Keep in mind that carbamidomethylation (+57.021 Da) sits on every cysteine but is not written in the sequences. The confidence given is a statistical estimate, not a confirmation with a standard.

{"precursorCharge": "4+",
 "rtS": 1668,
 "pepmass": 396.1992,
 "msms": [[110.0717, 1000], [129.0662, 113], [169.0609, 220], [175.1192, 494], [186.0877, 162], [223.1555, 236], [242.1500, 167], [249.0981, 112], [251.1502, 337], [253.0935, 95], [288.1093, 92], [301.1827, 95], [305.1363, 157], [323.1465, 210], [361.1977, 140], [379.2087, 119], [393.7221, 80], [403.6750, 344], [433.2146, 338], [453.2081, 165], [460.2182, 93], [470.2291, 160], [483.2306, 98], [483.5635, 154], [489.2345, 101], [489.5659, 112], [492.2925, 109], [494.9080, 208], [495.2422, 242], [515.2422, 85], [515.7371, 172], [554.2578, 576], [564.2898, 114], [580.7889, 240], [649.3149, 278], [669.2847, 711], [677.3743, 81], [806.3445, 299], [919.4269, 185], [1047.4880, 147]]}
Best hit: VGQHLQLHDTYDR (0.99)
Modifications: none; Theoretical neutral mass: 1580.7696 Da; Explained intensity: 79%; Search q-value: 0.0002; Neutral mass: 1580.768 Da; Stretches of unproven order: G2-Q3, Y11-D12
Marked peaks:
175.12: y1
453.21: y3
554.26: y4
669.28: y5
806.34: y6
403.68: y6++
919.43: y7
460.22: y7++
1047.49: y8
580.79: y9++
649.31: y10++
433.21: y10+++
494.91: y12+++
515.24: y8-H2O++
515.74: y8-NH3++
186.09: internal-GQ
223.16: internal-HL-CO
242.15: internal-LQ
251.15: internal-HL
253.09: internal-HD
323.15: internal-GQH
379.21: internal-QHL
492.29: internal-HLQL
110.07: Imm-H
495.24: y12+++ iso1

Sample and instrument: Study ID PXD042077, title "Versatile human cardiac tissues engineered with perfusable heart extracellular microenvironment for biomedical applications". Biological source: Sus scrofa domesticus. Sample details: material: decellularized heart extracellular matrix hydrogel. The proteins were cleaved with trypsin. The instrument was Q Exactive HF, and the fragmentation method was HCD.